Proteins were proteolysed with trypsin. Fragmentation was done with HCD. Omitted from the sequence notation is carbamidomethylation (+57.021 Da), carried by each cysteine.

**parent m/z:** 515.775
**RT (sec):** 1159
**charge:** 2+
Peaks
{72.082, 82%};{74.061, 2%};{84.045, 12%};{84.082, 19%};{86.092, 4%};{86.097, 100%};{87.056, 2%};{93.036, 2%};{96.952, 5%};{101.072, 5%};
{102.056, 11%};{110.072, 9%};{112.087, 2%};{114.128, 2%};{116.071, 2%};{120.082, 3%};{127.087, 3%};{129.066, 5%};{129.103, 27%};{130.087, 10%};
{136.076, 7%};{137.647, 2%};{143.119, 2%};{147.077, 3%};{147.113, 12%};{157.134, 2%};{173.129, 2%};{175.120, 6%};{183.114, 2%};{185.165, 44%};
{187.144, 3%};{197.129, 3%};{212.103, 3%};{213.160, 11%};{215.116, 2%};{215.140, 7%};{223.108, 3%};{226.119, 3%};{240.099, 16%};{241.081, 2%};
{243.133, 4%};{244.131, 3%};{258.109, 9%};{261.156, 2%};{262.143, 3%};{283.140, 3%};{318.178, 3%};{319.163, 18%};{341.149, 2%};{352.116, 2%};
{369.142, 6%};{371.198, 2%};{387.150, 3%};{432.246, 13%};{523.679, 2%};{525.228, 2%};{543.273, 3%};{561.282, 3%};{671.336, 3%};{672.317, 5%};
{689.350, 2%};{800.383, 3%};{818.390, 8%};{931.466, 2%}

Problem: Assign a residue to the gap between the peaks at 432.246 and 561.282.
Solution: gap=129.036; residue=glutamate (E); residue mass=129.043

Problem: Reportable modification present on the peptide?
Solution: No modifications to list.

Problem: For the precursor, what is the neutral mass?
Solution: 1029.535 Da, which is the difference m/z − 1.00728 multiplied by 2.

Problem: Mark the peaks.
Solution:
| m/z | ion |
|---|---|
| 147.113 | y1 |
| 262.143 | y2 |
| 319.163 | y3 |
| 432.246 | y4 |
| 561.282 | y5 |
| 689.350 | y6 |
| 818.390 | y7 |
| 931.466 | y8 |
| 213.160 | b2 |
| 129.103 | y1-H2O |
| 130.087 | y1-NH3 |
| 244.131 | y2-H2O |
| 543.273 | y5-H2O |
| 671.336 | y6-H2O |
| 672.317 | y6-NH3 |
| 800.383 | y7-H2O |
| 185.165 | a2 |
| 215.140 | LE-CO internal |
| 240.099 | EQ-H2O internal |
| 243.133 | LE internal |
| 258.109 | EQ internal |
| 369.142 | EQE-H2O internal |
| 387.150 | EQE internal |
| 72.082 | V immonium |
| 84.045 | E-H2O immonium |
| 84.082 | K-NH3 immonium |
| 86.097 | L/I immonium |
| 101.072 | Q immonium |
| 102.056 | E immonium |

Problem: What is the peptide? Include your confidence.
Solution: VLEQELGDK [very high, 99%]

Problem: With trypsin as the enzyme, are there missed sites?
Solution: The peptide contains none.

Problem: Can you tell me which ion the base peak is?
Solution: The peak at m/z 86.097 is assigned to L/I immonium, which represents the immonium ion of leucine or isoleucine.

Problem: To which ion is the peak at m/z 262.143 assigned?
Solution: m/z 262.143: y2, the last 2 residues (DK), charge 1+.

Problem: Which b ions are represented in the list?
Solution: b2.